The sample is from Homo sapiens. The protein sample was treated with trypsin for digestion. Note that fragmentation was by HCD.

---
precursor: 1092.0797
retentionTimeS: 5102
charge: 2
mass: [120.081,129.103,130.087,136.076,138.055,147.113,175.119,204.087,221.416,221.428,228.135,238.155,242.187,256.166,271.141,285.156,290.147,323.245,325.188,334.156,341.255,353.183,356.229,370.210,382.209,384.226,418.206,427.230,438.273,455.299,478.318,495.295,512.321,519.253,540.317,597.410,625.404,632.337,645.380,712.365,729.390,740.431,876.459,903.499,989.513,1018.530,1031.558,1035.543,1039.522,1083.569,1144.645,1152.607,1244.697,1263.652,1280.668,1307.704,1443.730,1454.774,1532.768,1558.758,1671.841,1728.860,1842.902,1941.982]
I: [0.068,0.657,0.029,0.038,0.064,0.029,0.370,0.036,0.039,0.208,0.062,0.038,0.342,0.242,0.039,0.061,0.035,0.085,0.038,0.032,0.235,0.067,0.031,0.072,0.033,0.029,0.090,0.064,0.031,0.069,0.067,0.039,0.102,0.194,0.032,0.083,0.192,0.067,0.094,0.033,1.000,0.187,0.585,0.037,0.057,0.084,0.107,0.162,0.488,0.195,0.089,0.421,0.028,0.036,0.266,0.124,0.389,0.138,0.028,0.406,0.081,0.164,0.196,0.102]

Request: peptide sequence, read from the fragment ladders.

The precursor is at m/z 1092.0797, its charge is 2+, and its neutral mass is 2182.145 Da.

y series, read from the C-terminus, starting from water plus a proton (19.018):
y1 175.119: +156.101 = R
y2 290.147: +115.028 = D
y3 418.206: +128.059 = Q
y4 519.253: +101.047 = T
y5 632.337: +113.084 = L/I
y6 729.390: +97.053 = P
y7 876.459: +147.069 = F
y8 1039.522: +163.063 = Y
y9 1152.607: +113.085 = L/I
y10 1280.668: +128.061 = Q
y11 1443.730: +163.062 = Y
y12 1558.758: +115.028 = D
y13 1671.841: +113.083 = L/I
y14 1728.860: +57.019 = G
y15 1842.902: +114.042 = N
y16 1941.982: +99.080 = V
Subtracting the last y ion from MH+: 241.17 = maybe K + L/I; order not shown

b-ion ladder, read starting at the N-terminus, from a single proton (1.007):
b2 242.187: +241.180 = maybe K + L/I; order not shown
b3 341.255: +99.068 = V
b4 455.299: +114.044 = N
b5 512.321: +57.022 = G
b6 625.404: +113.083 = L/I
b7 740.431: +115.027 = D
b8 903.499: +163.068 = Y
b9 1031.558: +128.059 = Q
b10 1144.645: +113.087 = L/I
b11 1307.704: +163.059 = Y
b12 1454.774: +147.070 = F

Reading, N- to C-terminus: {241.180}VNGLDYQLYFPLTQDR (unresolved stretches are given as masses). L = Leu or Ile.

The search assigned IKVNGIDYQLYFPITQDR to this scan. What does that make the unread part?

Gap 241.180 -> IK (241.179)
The whole peptide comes to 2182.142 Da, against 2182.145 measured.

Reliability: 0.99
Ions assigned: 175.119 y1, 290.147 y2, 418.206 y3, 519.253 y4, 632.337 y5, 729.390 y6, 876.459 y7, 1039.522 y8, 1152.607 y9, 1280.668 y10, 1443.730 y11, 1558.758 y12, 1671.841 y13, 1728.860 y14, 1842.902 y15, 1941.982 y16, 1035.543 y17(2+), 242.187 b2, 341.255 b3, 455.299 b4, 512.321 b5, 625.404 b6, 740.431 b7, 903.499 b8, 1031.558 b9, 1144.645 b10, 1307.704 b11, 1454.774 b12, 712.365 y6-NH3, 323.245 b3-H2O, 438.273 b4-NH3, 495.295 b5-NH3, 597.410 a6, 1083.569 precursor-NH3(2+), 271.141 int(VNG), 285.156 int(NGI), 384.226 int(VNGI), 120.081 F immonium, 136.076 Y immonium